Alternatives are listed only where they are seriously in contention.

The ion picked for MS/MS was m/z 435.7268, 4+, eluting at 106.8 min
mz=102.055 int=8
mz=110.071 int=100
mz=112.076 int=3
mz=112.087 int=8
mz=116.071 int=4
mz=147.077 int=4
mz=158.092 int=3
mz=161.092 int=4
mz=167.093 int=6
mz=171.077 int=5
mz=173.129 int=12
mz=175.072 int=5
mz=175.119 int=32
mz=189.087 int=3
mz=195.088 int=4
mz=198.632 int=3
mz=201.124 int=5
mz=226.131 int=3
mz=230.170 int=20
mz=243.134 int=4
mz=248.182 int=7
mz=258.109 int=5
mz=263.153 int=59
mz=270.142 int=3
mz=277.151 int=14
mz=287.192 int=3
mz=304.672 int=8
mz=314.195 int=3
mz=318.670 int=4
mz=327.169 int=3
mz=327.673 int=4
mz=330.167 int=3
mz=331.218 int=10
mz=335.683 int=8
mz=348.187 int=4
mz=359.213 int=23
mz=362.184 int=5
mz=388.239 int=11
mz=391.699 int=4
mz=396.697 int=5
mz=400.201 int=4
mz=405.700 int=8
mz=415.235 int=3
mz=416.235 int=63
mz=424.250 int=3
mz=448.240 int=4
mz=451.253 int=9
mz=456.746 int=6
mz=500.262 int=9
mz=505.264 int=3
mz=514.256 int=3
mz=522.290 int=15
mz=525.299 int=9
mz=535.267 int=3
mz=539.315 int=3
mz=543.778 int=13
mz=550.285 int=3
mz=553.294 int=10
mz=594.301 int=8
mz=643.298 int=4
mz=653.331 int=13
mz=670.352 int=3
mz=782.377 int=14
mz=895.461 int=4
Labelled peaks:
175.119  y1 +R
331.218  y2 +R
539.315  y4 +AH
670.352  y5 +M
335.683  y5²⁺
400.201  y6²⁺ +E
456.746  y7²⁺ +L
500.262  y8²⁺ +S
543.778  y9²⁺ +S
594.301  y10²⁺ +T
359.213  b1 +[+229.1629]-E
416.235  b2 +G
553.294  b3 +H
277.151  b3²⁺
327.673  b4²⁺ +T
158.092  y1-NH3
314.195  y2-NH3
451.253  y3-NH3
226.131  y3-NH3²⁺
522.290  y4-NH3
653.331  y5-NH3
327.169  y5-NH3²⁺
782.377  y6-NH3
895.461  y7-NH3
535.267  y9-NH3²⁺
318.670  b4-H2O²⁺
362.184  b5-H2O²⁺
405.700  b6-H2O²⁺
388.239  a2
525.299  a3
147.077  internal SS-CO
161.092  internal TS-CO
167.093  internal GH-CO
171.077  internal TS-H2O
173.129  internal SL-CO
175.072  internal SS
189.087  internal TS
195.088  internal GH
201.124  internal SL
243.134  internal LE
330.167  internal SLE
102.055  imm E
110.071  imm H
112.087  imm R-NH3
230.170  cleaved tag
Candidates, best first: {"[+229.1629]-EGHTSSLEMAHRR": "99%"}
Modifications: a TMT 6/10/11-plex tag on the N-terminus | Chemical formula: C68[13C]4H119N24[15N]O23S | Theoretical neutral mass: 1738.8736 Da | Explained intensity: 80% | Bonds covered: 11 of 12 | Protein match: Target of EGR1 protein 1 (Toe1, Q9D2E2) | Species: Mus musculus

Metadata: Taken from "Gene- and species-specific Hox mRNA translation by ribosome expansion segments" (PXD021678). Organism(s): Mus musculus. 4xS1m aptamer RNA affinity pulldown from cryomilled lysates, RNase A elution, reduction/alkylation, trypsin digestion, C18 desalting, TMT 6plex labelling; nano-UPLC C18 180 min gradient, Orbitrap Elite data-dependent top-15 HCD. Sample conditions: strain: C3H/10T1/2; material: cell lysate; extract: 4xS1m aptamer RNA pulldown, RNase A eluate. The digesting enzyme was trypsin. Fragment spectra were generated by HCD and measured on LTQ Orbitrap Elite.